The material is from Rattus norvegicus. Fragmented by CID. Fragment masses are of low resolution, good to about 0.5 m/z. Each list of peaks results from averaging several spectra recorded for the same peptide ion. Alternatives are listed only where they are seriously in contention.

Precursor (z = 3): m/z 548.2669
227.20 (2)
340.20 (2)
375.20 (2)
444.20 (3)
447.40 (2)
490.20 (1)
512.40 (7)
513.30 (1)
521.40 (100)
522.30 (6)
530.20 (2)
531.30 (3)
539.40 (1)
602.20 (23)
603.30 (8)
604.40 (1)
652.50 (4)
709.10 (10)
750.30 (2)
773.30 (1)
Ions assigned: 340.20 [b3], 375.20 [y4], 444.20 [y8 2+], 490.20 [y5], 521.40 [y10 2+], 602.20 [b5], 603.30 [y6], 604.40 [y6 M+1], 652.50 [y12 2+], 709.10 [y13 2+], 750.30 [y7]
Suggested sequence: PEIFDPGHFLDGNGK
Posterior probability: 99%
Bonds covered: 8 of 14
Taxon: Rattus norvegicus
Residues the ladder does not order: P1-E2, F4-D5, P6-G7, G12-K15